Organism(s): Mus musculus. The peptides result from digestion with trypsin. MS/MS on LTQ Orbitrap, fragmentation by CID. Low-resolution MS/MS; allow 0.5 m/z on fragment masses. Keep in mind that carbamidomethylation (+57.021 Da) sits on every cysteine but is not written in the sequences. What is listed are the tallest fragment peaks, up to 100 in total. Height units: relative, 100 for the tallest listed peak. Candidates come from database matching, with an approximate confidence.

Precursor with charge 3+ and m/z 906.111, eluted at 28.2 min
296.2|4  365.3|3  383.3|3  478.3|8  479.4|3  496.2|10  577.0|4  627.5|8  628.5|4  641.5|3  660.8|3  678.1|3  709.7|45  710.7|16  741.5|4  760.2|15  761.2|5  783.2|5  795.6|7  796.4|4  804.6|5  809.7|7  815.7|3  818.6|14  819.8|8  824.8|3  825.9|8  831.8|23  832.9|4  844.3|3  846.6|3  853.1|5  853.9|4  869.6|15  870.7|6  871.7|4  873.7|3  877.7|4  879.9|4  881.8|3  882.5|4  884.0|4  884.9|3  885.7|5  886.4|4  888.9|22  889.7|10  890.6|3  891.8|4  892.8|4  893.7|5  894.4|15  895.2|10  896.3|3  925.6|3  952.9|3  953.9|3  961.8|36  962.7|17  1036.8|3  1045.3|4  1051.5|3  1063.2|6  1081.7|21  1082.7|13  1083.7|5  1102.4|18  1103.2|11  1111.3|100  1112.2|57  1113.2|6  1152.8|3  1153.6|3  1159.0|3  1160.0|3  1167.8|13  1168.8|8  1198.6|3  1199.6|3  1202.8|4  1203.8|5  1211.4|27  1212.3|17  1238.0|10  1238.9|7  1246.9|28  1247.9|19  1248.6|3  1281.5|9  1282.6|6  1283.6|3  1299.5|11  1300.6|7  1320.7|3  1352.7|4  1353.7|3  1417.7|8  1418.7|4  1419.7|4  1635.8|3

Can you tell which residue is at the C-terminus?
Arginine (R).

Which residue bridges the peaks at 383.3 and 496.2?
The residue mass of leucine or isoleucine (L/I) is 113.1, which matches the gap of 112.9.

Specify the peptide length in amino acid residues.
Length: 25 residues.

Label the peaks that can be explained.
b3: 296.2
b4-H2O: 365.3
b4: 383.3
b5-H2O: 478.3
b5-H2O iso1: 479.4
b5: 496.2
y5: 627.5
y5 iso1: 628.5
y13 2+: 709.7
y6: 741.5
y14 2+: 760.2
b8: 795.6
b8 iso1: 796.4
b16 2+: 818.6
y23 3+: 831.8
y7: 869.6
y7 iso1: 870.7
y17 2+: 961.8
y9: 1081.7
y9 iso1: 1082.7
y20 2+: 1111.3
y10: 1152.8
y21 2+: 1167.8
b11: 1198.6
y22 2+: 1211.4
y23-H2O 2+: 1238.0
y23 2+: 1246.9
b12-H2O: 1281.5
b12-H2O iso1: 1282.6
b12: 1299.5
b12 iso1: 1300.6
y12: 1320.7
y13: 1417.7
y13 iso1: 1418.7
b16: 1635.8

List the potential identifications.
SHASLPSDHHETPPAAPDKNPQNIR - confident, 99%